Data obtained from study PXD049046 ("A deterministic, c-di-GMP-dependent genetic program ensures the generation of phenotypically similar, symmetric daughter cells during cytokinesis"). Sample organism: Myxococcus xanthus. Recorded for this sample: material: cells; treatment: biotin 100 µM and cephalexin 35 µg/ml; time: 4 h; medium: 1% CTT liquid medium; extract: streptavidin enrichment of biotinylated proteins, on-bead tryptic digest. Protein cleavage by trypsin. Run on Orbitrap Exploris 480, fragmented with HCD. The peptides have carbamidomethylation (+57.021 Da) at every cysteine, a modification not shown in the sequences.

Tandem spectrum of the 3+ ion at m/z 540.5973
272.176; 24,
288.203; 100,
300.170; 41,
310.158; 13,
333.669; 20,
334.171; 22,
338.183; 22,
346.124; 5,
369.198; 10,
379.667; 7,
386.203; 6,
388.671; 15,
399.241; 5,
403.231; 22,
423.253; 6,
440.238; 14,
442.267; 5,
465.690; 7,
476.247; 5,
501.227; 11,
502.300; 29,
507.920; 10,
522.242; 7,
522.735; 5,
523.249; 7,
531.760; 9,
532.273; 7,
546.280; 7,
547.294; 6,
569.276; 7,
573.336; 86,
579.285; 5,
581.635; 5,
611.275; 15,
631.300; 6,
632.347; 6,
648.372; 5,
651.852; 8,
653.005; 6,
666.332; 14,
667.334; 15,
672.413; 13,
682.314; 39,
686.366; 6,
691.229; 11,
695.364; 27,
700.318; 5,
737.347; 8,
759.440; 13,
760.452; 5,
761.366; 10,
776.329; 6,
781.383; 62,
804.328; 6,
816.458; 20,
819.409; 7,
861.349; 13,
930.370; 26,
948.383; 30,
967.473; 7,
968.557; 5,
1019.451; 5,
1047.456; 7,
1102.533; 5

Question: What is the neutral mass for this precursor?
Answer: Neutral mass: 1618.770 Da; formula: (m/z − 1.00728) × 3.

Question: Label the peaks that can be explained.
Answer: 288.203 y2+, 346.124 b6++, 386.203 y3-NH3+, 403.231 y3+, 465.690 b9-H2O++, 502.300 y4+, 573.336 y5+, 651.852 y12++, 672.413 y6+, 686.366 y13-H2O++, 695.364 y13++, 759.440 y7+, 804.328 b7+, 816.458 y8+, 861.349 b8+, 930.370 b9-H2O+, 948.383 b9+, 1047.456 b10+

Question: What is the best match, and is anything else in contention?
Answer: DDSGRCIGSVAVDLR (0.99)
Another precursor seems to contribute: LWVAASDYR (2+), giving 300.170 b2+, 338.183 y2+, 399.241 b3+, 611.275 y5+, 682.314 y6+, 781.383 y7+